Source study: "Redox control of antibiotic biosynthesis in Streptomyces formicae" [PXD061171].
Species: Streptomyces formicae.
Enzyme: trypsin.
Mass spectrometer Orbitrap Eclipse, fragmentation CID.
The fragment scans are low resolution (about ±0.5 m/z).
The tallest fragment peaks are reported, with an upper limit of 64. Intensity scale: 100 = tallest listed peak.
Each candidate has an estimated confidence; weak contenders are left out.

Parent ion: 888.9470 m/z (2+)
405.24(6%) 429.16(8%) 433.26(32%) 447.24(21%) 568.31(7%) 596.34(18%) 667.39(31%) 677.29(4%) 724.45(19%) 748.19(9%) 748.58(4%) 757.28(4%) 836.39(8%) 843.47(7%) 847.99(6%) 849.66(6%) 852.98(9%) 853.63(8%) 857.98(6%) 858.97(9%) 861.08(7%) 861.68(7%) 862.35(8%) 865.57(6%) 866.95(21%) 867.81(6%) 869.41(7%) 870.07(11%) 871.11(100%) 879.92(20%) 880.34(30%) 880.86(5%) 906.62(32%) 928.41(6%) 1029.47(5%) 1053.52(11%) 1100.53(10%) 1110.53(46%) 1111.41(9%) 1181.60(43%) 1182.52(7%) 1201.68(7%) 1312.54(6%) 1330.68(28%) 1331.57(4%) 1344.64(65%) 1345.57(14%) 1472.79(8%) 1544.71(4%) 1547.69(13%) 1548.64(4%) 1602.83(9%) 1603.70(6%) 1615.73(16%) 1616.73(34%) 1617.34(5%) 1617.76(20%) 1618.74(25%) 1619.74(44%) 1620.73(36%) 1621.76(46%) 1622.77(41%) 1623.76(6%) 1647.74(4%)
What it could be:
1) [+304.2071]-QYAGFGTATESNAR (secure)
Elemental formula: C70[13C]7H118N20[15N]2O26
Monoisotopic mass: 1775.8763 Da
Precursor error: +1.8 ppm
Backbone bonds with an ion: 11 of 13
Protein: Methylmalonyl-CoA mutase (KY5_4988, A0A291QER1)
Location: 55-68
Taxon: Streptomyces formicae
Precursor neutral mass: 1775.879 Da
Matched peaks:
mz,ion
405.24,a1
429.16,y4-H2O
433.26,b1
447.24,y4
568.31,a2
596.34,b2
667.39,b3
677.29,y6
724.45,b4
748.19,y7
843.47,a5
880.34,p-H2O²⁺
906.62,y9
928.41,b6
1029.47,b7
1053.52,y10
1100.53,b8
1110.53,y11
1111.41,y11 13C
1181.60,y12
1182.52,y12 13C
1201.68,b9
1312.54,b10-H2O
1330.68,b10
1331.57,b10 13C
1344.64,y13
1345.57,y13 13C
1602.83,b13
1603.70,b13 13C